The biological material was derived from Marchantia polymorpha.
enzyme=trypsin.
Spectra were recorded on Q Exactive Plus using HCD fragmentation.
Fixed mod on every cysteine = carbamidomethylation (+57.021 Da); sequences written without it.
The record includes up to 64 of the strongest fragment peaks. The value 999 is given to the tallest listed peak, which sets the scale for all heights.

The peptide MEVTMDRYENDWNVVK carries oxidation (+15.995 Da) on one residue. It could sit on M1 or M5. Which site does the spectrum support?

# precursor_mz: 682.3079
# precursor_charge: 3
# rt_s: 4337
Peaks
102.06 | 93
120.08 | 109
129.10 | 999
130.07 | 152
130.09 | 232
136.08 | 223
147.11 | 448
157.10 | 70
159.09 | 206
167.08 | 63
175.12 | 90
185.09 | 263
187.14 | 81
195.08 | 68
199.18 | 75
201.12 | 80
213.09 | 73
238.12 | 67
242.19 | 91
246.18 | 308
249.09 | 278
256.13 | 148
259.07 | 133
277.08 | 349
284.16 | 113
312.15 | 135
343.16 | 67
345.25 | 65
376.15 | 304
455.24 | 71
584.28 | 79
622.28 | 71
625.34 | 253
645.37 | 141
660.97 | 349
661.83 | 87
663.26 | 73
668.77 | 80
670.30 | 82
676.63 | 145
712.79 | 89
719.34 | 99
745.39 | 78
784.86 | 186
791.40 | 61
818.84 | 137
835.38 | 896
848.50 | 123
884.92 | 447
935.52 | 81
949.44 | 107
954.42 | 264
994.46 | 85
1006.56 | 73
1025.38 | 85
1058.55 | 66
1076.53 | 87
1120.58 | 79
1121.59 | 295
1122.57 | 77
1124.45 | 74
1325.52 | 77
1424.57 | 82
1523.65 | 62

A fit to b2 at 277.08, y13++ at 835.38 and y14++ at 884.92 is obtained with M1 and not with M5. Answer: M1 (M[Oxidation]EVTMDRYENDWNVVK).

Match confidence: 99%
What each peak is:
129.10  y1-H2O
835.38  y13++
147.11  y1
884.92  y14++
660.97  parent-CH4SO+++
277.08  b2
246.18  y2
376.15  b3
249.09  a2
130.09  y1-NH3
136.08  imm(Y)
159.09  imm(W)
784.86  y12++
676.63  parent-NH3+++
645.37  y5
312.15  b3-CH4SO
259.07  b2-H2O
949.44  y15++
719.34  y11++
102.06  imm(E)
661.83  y10++
201.12  internal VT
213.09  b2-CH4SO
345.25  y3